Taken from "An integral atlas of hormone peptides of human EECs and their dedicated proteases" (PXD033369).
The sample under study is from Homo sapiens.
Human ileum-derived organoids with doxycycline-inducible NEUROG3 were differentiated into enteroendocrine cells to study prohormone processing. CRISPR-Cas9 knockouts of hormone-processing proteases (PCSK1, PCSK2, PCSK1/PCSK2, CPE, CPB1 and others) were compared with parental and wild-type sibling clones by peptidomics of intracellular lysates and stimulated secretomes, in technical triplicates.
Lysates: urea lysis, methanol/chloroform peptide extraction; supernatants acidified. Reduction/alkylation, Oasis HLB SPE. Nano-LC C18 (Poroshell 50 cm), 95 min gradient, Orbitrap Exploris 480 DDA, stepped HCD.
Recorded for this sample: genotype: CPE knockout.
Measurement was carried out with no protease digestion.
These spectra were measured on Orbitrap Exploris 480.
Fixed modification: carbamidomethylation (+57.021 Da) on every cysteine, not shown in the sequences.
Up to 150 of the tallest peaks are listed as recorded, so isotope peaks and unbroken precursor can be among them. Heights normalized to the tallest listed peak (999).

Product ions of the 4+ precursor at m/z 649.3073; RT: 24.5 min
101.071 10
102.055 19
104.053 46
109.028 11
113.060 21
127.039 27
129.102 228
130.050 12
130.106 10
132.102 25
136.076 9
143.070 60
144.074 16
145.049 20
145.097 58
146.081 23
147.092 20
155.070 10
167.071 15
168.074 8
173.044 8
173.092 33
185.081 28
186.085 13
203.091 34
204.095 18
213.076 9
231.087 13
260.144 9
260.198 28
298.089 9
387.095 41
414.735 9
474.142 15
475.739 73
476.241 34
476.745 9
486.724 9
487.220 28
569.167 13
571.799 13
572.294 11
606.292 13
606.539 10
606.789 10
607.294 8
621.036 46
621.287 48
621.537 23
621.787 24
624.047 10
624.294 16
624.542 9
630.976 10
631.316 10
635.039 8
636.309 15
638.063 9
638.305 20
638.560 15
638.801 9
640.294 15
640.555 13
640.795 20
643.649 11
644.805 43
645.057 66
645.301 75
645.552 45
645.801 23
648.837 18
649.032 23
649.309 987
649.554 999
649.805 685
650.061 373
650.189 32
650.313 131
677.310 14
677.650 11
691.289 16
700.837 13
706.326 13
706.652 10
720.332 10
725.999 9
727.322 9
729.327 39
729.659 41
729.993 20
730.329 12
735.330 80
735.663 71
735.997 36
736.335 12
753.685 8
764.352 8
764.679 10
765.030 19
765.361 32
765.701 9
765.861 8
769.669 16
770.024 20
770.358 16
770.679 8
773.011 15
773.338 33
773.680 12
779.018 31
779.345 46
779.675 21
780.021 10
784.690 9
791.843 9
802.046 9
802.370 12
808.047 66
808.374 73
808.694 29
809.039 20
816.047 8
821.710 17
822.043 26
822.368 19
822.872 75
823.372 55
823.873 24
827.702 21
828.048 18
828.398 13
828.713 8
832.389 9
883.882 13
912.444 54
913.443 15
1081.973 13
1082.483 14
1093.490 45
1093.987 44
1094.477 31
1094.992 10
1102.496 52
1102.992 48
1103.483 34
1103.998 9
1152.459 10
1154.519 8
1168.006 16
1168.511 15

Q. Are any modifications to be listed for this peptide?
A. No, none.

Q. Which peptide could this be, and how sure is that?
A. TAEKRLEGQEEEEDNRDSSMKL
Reliability: 0.99
Other candidates: none found

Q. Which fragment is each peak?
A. precursor⁴⁺+i = 649.554, precursor⁴⁺ = 649.309, precursor⁴⁺+2i = 649.805, precursor⁴⁺+3i = 650.061, b19³⁺ = 735.330, precursor-NH3⁴⁺+i = 645.301, b14²⁺ = 822.872, y8²⁺ = 475.739, b19³⁺+i = 735.663, precursor-NH3⁴⁺ = 645.057, y20³⁺ = 808.047, a2 = 145.097, b14²⁺+i = 823.372, b19²⁺ = 1102.496, b19²⁺+i = 1102.992, immonium M = 104.053, b20³⁺+i = 779.345, precursor-NH3⁴⁺+2i = 645.552, b19-H2O²⁺ = 1093.490, b19-H2O²⁺+i = 1093.987, precursor-H2O⁴⁺ = 644.805, b19³⁺+2i = 735.997, y8²⁺+i = 476.241, b2 = 173.092, b13²⁺ = 765.361, b20³⁺ = 779.018, y2 = 260.198, b21³⁺+i = 822.043, y1 = 132.102, b14²⁺+2i = 823.873, precursor-NH3⁴⁺+3i = 645.801, b20³⁺+2i = 779.675, y19³⁺ = 765.030, immonium E = 102.055, b21³⁺ = 821.710, y21⁴⁺+i = 624.294, b20²⁺ = 1168.006, b11²⁺ = 636.309, b20²⁺+i = 1168.511, b17³⁺ = 677.310, y15²⁺ = 883.882, b18³⁺ = 706.326, b10²⁺ = 571.799, b12²⁺ = 700.837, b19³⁺+3i = 736.335, b17³⁺+i = 677.650, immonium Q = 101.071, y21⁴⁺ = 624.047, y21⁴⁺+2i = 624.542, b7²⁺ = 414.735, y8²⁺+2i = 476.745, b13²⁺+i = 765.861